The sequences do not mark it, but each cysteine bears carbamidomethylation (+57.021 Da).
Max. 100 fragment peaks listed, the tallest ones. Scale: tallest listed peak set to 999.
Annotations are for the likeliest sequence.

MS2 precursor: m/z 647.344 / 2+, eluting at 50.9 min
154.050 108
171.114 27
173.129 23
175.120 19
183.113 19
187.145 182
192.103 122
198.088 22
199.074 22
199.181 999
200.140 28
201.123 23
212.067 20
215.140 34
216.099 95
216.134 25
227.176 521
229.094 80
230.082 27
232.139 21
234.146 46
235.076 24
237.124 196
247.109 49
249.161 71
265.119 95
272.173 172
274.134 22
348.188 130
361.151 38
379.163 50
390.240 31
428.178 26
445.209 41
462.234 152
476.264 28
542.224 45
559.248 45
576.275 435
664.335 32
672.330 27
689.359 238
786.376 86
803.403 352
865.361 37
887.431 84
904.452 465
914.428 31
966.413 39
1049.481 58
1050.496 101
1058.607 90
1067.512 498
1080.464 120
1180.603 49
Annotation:
- 198.088: int(TN-18)
- 199.181: a(2)
- 216.099: int(TN)
- 216.134: y(2)-18
- 227.176: b(2)
- 229.094: int(NN)
- 234.146: y(2)
- 237.124: int(YT-28)
- 247.109: int(YT-18)
- 265.119: int(YT)
- 348.188: y(3)
- 361.151: int(YTN-18)
- 379.163: int(YTN)
- 390.240: b(3)
- 445.209: y(4)-17
- 462.234: y(4)
- 559.248: y(5)-17
- 576.275: y(5)
- 672.330: y(6)-17
- 689.359: y(6)
- 786.376: y(7)-17
- 803.403: y(7)
- 887.431: y(8)-17
- 904.452: y(8)
- 1050.496: y(9)-17
- 1067.512: y(9)
- 1180.603: y(10)
Peptide candidates:
- LLYTNINNNSK [confident]
PTMs: none; Molecular formula: C56H92N16O19; Theoretical neutral mass: 1292.6725 Da; Matched intensity: 77%; Order not shown by the fragments: S10-K11

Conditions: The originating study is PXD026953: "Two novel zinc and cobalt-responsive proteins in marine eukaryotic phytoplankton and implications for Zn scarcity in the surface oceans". Sample details: organism: Thalassiosira pseudonana; strain: CCMP1335; material: whole cells; treatment: cobalt added (no zinc); time: log phase; medium: EDTA-buffered trace metal seawater medium. Digestion protease: trypsin. Acquisition instrument: Q Exactive.